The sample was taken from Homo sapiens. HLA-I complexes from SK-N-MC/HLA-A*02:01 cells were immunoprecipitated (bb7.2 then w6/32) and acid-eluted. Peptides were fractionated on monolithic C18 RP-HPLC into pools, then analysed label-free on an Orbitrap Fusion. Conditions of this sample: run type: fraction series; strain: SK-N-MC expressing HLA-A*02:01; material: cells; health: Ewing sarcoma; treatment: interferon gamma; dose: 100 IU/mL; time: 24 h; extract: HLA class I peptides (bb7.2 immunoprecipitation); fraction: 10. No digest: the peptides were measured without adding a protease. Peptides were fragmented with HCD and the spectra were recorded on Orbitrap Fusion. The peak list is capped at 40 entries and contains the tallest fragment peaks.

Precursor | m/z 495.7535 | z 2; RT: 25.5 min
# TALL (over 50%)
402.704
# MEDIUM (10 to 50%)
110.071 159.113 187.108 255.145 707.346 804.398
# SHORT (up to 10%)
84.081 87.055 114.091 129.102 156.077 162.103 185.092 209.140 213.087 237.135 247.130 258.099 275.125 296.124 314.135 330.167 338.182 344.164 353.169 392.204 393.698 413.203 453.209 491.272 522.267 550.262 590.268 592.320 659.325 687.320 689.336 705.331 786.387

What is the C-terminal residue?
The residue is valine (V).

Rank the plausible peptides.
SVPDTVHHV
How sure: 0.99

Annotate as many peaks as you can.
255.145 is y2 +HV, 392.204 is y3 +H, 491.272 is y4 +V, 592.320 is y5 +T, 707.346 is y6 +D, 804.398 is y7 +P, 402.704 is y7(2+), 187.108 is b2 +SV, 237.135 is y2-H2O, 689.336 is y6-H2O, 786.387 is y7-H2O, 393.698 is y7-H2O(2+), 159.113 is a2, 185.092 is PD-CO internal, 213.087 is PD internal, 247.130 is HH-CO internal, 275.125 is HH internal, 296.124 is PDT-H2O internal, 314.135 is PDT internal, 338.182 is TVH internal, 413.203 is VPDT internal, 453.209 is DTVH internal, 550.262 is PDTVH internal, 687.320 is PDTVHH internal, 110.071 is immonium H

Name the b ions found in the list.
b2.

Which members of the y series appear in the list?
y2, y3, y4, y5, y6 and y7.

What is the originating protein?
ATP-dependent RNA helicase DDX1 (DDX1, Q92499), residues 436 to 444.

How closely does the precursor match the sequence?
Theory gives m/z 495.7538; the error is then -0.6 ppm.